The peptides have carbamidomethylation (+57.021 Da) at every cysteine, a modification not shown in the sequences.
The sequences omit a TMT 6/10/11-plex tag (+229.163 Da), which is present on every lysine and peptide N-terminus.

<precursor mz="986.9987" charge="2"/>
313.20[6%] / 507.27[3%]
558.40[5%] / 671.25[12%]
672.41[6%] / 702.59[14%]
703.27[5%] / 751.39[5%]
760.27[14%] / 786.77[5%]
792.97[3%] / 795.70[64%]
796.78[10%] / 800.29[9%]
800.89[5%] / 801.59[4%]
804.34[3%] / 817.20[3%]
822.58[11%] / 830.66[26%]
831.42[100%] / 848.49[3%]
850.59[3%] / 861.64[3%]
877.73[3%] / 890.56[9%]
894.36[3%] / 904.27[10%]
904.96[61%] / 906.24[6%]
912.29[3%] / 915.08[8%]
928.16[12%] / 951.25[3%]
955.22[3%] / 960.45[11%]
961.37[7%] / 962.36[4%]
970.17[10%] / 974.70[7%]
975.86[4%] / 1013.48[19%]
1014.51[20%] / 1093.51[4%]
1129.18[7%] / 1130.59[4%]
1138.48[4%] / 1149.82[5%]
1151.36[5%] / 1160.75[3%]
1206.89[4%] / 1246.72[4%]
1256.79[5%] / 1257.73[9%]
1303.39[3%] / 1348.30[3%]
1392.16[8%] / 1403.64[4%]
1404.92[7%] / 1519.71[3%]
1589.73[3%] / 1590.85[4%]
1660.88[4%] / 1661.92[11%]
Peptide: SAGLIENVDQFDAAFF
Estimated confidence: 90%
PTMs: only the fixed ones; Monoisotopic mass: 1971.9781 Da; Precursor error: +2.4 ppm; From protein: Narbonolide/10-deoxymethynolide synthase PikA1 (PAPYR_8948, A0ABQ8U9J5); Observed mass: 1971.983 Da; Peptide ends: one end was not made by the enzyme; Order not shown by the fragments: S1-L4, N7-V8, D9-F11, D12-A13
Interpreted peaks: 313.20 y2 | 960.45 y8 | 558.40 b4 | 671.25 b5 | 800.29 b6 | 1013.48 b8 | 1403.64 b11 | 1589.73 b13 | 1660.88 b14 | 672.41 b5 iso1 | 961.37 y8 iso1

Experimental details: The sample is from Paratrimastix pyriformis. Conditions of this sample: material: cells; tmt channels: differential centrifugation subcellular fractions (LOPIT). Digestion enzyme: trypsin. The mass spectrometer used was Orbitrap Fusion, with CID as the fragmentation method. Low-resolution MS/MS; allow 0.5 m/z on fragment masses.